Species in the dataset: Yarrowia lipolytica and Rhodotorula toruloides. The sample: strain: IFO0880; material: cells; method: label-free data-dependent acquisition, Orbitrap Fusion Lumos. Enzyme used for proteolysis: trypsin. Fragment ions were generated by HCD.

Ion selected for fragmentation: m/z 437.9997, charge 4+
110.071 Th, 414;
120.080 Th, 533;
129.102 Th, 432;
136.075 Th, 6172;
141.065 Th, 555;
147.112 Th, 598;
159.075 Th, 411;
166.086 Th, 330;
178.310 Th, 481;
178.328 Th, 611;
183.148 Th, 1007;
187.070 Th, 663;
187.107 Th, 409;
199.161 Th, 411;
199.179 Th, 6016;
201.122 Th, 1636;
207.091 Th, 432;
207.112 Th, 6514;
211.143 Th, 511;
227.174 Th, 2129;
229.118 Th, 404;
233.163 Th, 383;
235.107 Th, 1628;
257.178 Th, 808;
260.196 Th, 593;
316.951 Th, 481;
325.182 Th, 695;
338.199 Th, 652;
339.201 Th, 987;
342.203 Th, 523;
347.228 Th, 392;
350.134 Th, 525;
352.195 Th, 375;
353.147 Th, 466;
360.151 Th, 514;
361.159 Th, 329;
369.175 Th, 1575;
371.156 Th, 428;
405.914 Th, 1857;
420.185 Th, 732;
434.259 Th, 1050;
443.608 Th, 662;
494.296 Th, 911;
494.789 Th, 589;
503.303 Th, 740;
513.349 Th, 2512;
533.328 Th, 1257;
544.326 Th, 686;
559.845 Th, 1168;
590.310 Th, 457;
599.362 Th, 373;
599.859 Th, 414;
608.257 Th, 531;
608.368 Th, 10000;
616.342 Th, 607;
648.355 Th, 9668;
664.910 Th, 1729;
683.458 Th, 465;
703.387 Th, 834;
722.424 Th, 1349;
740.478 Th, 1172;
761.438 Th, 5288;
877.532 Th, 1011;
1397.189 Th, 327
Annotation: [(147.112, "y1"), (513.349, "y4"), (257.178, "y4^2+"), (683.458, "y6"), (740.478, "y7"), (877.532, "y8"), (503.303, "y9^2+"), (559.845, "y10^2+"), (608.368, "y11^2+"), (405.914, "y11^3+"), (664.910, "y12^2+"), (443.608, "y12^3+"), (722.424, "y13^2+"), (235.107, "b2"), (129.102, "y1-H2O"), (494.789, "y9-NH3^2+"), (599.859, "y11-NH3^2+"), (207.112, "a2"), (159.075, "int. AD-CO"), (183.148, "int. LP-CO"), (187.070, "int. AD"), (201.122, "int. DL-CO"), (211.143, "int. LP"), (229.118, "int. DL"), (339.201, "int. PIQ"), (350.134, "int. YAD"), (110.071, "imm H"), (136.075, "imm Y")]
Best hit: AYADLPIQHGGIPLRK (prob. 0.99)
Precursor mass error: -2.1 ppm
Cleavages seen: 11 of 15
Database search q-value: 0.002
Order not fixed by the main ion series: A1-Y2, G11-I12, P13-R15